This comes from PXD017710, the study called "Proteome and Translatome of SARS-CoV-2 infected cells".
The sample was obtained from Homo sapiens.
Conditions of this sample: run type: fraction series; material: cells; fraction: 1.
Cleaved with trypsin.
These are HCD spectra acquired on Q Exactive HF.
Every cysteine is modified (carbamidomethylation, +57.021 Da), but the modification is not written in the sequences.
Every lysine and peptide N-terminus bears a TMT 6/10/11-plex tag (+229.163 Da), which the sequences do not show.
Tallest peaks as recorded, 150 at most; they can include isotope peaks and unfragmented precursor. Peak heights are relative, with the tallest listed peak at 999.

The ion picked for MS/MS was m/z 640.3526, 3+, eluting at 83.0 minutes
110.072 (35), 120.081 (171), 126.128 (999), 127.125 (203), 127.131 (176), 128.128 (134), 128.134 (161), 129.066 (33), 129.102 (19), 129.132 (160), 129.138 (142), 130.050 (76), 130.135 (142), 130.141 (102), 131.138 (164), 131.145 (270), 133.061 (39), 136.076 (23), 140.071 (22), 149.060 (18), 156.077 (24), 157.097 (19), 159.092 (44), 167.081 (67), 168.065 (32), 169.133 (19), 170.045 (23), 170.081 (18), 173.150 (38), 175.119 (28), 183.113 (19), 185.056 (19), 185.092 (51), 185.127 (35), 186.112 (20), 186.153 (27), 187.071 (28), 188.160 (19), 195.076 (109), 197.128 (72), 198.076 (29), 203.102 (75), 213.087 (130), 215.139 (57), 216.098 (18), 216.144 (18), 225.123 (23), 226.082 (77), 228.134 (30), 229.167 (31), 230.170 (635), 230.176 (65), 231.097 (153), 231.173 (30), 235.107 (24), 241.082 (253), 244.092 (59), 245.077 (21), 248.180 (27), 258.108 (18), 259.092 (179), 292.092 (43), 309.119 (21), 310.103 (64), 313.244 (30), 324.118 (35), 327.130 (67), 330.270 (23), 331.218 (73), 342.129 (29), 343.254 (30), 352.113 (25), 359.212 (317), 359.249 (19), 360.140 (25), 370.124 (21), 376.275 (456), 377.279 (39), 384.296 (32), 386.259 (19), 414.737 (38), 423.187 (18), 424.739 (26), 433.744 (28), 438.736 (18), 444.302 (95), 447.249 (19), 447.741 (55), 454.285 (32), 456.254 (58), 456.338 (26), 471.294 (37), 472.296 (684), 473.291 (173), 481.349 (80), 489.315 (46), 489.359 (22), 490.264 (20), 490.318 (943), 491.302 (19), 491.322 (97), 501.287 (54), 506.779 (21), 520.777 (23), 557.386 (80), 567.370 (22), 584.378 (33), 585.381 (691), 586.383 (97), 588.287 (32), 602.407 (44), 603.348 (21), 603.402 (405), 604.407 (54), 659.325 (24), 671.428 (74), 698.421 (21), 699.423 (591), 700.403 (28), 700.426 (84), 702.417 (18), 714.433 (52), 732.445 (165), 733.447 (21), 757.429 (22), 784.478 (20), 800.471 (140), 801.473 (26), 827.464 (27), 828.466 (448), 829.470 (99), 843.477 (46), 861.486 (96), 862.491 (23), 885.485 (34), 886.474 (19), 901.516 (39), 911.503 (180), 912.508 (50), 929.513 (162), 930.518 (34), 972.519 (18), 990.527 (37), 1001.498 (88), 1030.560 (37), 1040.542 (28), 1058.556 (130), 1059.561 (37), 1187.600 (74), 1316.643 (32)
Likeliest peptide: ELLNETEEEINK
ID confidence: 99%
Modified residues: only the fixed ones
Precursor error: +3.1 ppm
Explained intensity: 80%
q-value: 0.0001
Fragment ions: 126.128 [tag reporter], 490.318 [y2], 585.381 [b3], 472.296 [b2], 230.170 [cleaved tag], 699.423 [b4], 376.275 [y1], 828.466 [b5], 603.402 [y3], 359.212 [b1], 131.145 [tag reporter], 241.082 [int. EE-H2O], 127.125 [tag reporter], 911.503 [b6-H2O], 259.092 [int. EE], 127.131 [tag reporter], 473.291 [y2-NH3], 732.445 [y4], 131.138 [tag reporter], 929.513 [b6], 128.134 [tag reporter], 129.132 [tag reporter], 231.097 [int. ET], 130.135 [tag reporter], 129.138 [tag reporter], 800.471 [a5], 128.128 [tag reporter], 1058.556 [b7], 213.087 [int. ET-H2O], 130.141 [tag reporter], 829.470 [b5 isotope], 586.383 [b3 isotope], 491.322 [y2 isotope], 861.486 [y5], 444.302 [a2], 700.426 [b4 isotope], 557.386 [a3], 226.082 [int. NE-H2O], 203.102 [int. ET-CO], 671.428 [a4], 1187.600 [b8], 331.218 [a1], 244.092 [int. NE], 604.407 [y3 isotope], 714.433 [y4-H2O], 912.508 [b6-H2O isotope], 843.477 [y5-H2O], 377.279 [y1 isotope], 901.516 [a6], 990.527 [y6], 1030.560 [a7], 1059.561 [b7 isotope], 930.518 [b6 isotope], 454.285 [b2-H2O], 1316.643 [b9], 231.173 [cleaved tag isotope], 228.134 [int. LN], 342.129 [int. ETE-H2O], 1040.542 [b7-H2O], 801.473 [a5 isotope], 360.140 [int. ETE], 659.325 [y9-NH3++], 862.491 [y5 isotope], 567.370 [b3-H2O], 733.447 [y4 isotope], 359.249 [y1-NH3], 216.098 [int. NE-CO], 972.519 [y6-H2O]